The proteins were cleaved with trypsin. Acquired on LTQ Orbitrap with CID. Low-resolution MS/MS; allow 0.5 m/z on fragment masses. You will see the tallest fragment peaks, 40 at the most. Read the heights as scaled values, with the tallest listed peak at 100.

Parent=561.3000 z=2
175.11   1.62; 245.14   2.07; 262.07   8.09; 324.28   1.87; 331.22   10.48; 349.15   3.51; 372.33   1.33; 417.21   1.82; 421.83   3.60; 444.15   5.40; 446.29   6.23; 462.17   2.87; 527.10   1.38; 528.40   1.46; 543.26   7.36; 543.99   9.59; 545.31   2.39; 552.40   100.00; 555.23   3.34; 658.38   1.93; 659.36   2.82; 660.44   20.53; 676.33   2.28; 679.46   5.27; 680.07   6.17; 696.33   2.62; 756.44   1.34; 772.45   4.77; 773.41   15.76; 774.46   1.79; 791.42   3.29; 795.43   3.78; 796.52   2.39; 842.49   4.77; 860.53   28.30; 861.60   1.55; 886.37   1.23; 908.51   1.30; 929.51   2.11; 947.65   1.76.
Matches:
* FNSLTLDGVR (confident)
Modifications: none
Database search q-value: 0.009
Observed mass: 1120.585 Da
Fragment annotation:
175.11   1.62 "y1"; 245.14   2.07 "b2-17"; 262.07   8.09 "b2"; 324.28   1.87 "?"; 331.22   10.48 "y3"; 349.15   3.51 "b3"; 372.33   1.33 "?"; 417.21   1.82 "?"; 421.83   3.60 "y8-18(2+)"; 444.15   5.40 "b4-18"; 446.29   6.23 "y4"; 462.17   2.87 "b4"; 527.10   1.38 "?"; 528.40   1.46 "?"; 543.26   7.36 "?"; 543.99   9.59 "?"; 545.31   2.39 "b5-18"; 552.40   100.00 "p-18(2+)"; 555.23   3.34 "?"; 658.38   1.93 "b6-18"; 659.36   2.82 "b6-17"; 660.44   20.53 "y6"; 676.33   2.28 "b6"; 679.46   5.27 "?"; 680.07   6.17 "?"; 696.33   2.62 "?"; 756.44   1.34 "?"; 772.45   4.77 "?"; 773.41   15.76 "y7"; 774.46   1.79 "?"; 791.42   3.29 "b7"; 795.43   3.78 "?"; 796.52   2.39 "?"; 842.49   4.77 "y8-18"; 860.53   28.30 "y8"; 861.60   1.55 "y8 M+1"; 886.37   1.23 "?"; 908.51   1.30 "?"; 929.51   2.11 "b9-18"; 947.65   1.76 "?".